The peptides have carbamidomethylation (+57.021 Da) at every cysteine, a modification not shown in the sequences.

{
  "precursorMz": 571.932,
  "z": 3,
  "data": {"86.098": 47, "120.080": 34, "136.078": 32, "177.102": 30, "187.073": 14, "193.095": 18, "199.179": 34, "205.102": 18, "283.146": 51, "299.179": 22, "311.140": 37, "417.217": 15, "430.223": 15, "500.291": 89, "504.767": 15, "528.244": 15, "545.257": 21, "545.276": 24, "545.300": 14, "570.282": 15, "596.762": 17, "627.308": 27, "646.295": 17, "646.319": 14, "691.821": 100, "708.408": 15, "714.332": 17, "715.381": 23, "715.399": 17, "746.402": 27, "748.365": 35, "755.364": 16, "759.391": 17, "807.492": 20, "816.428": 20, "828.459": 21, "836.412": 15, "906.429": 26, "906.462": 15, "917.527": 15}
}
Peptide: YFYFYNTGLQNQR [probable, 90%]
Theoretical neutral mass: 1712.7947 Da
Bond coverage: 5 of 12
Protein: Prolyl endopeptidase (PREP, P48147)
Residues: 86-98
Species: Homo sapiens
Observed mass: 1712.774 Da
Order not fixed by the main ion series: Y1-F2, Y3-N6, G8-L9, N11-R13
Labelled peaks: 417.217 is y_3, 545.276 is y_4, 715.381 is y_6, 816.428 is y_7, 311.140 is b_2, 528.244 is y_4-NH3, 283.146 is a_2, 120.080 is F immonium

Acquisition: The sample under study is from Homo sapiens. Sample details: material: induced pluripotent stem cells; strain: 32R1-P32. Digestion protease: trypsin. Spectra from TripleTOF 5600.